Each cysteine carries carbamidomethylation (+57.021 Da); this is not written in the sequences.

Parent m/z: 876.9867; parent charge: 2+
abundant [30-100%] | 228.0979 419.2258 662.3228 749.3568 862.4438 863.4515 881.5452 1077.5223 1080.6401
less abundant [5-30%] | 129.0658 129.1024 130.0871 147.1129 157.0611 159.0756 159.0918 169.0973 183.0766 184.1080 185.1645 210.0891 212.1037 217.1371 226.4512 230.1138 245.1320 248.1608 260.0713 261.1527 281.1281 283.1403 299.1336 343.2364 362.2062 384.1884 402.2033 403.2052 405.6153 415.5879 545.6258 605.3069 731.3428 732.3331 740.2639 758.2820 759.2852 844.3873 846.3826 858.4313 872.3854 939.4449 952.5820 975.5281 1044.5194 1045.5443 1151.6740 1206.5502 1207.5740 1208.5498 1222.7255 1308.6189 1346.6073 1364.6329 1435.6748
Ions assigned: y1-18 (129.1024) | y1-17 (130.0871) | y1 (147.1129) | a2 (217.1371) | b2 (245.1320) | y3 (343.2364) | b4 (403.2052) | y9 (881.5452) | y10 (952.5820) | y12 (1080.6401) | y13 (1151.6740) | y14 (1222.7255)
Plausible peptides:
1) MLGTQAAGAAPLVTGAPVK	0.99
PTMs: none; Error: -0.9 ppm; Explained intensity: 20%; Cleavages seen: 9 of 18; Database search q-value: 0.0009; Measured neutral mass: 1751.959 Da; Stretches of unproven order: M1-L2, G3-T4, G8-A9, P11-A16, P17-V18

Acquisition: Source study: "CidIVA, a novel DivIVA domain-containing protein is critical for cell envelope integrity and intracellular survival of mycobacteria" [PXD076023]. The proteins underwent trypsin digestion. Which instrument and fragmentation? orbitrap and HCD.